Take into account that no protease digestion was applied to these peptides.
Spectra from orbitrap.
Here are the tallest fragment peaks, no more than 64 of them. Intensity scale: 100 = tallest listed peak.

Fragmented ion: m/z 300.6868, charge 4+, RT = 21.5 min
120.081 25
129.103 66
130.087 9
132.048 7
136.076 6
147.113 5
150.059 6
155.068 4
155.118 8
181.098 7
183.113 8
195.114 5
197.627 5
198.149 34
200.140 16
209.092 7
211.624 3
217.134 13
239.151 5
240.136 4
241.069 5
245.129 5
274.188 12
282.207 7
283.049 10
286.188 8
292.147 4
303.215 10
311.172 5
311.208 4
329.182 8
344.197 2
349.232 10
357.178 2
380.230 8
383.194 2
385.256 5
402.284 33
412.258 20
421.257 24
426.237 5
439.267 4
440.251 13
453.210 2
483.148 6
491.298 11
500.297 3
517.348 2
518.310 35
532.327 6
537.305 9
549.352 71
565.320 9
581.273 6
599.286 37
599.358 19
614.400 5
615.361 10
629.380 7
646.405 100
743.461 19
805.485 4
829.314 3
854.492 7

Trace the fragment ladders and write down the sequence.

The uncharged mass of the precursor at m/z 300.6868 (4+) is 1198.718 Da.

From a start of water plus a proton (19.018), the y ions read from the C-terminal end:
y1 147.113: +128.095 = K
y2 303.215: +156.102 = R
y3 402.284: +99.069 = V
y4 549.352: +147.068 = F
y5 646.405: +97.053 = P
y6 743.461: +97.056 = P
From the last y ion up to MH+: 456.26 = a gap, left open

Together the steps give [456.26]PPFVRK, with each open stretch written as its mass.

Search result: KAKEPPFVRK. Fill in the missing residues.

456.26 = KAKE (calculated 456.270)
Calculated mass 1198.719 Da; observed 1198.718 Da.

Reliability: 0.99
Identified fragments:
y1+ +K 147.11
y2+ +R 303.22
y3+ +V 402.28
y4+ +F 549.35
y5+ +P 646.41
y6+ +P 743.46
b2+ +KA 200.14
y1-H2O+ 129.10
y1-NH3+ 130.09
y2-NH3+ 286.19
y3-NH3+ 385.26
y4-NH3+ 532.33
y5-NH3+ 629.38
y7-H2O+ 854.49
b2-NH3+ 183.11
b3-NH3+ 311.21
b4-H2O+ 439.27
b4-NH3+ 440.25
b5-NH3+ 537.31
b9-H2O++ 518.31
internal PP 195.11
internal PF-CO 217.13
internal PF 245.13
internal AKE-H2O 311.17
internal AKE 329.18
internal PFV 344.20
internal AKEP 426.24
internal PFVR 500.30
F immonium 120.08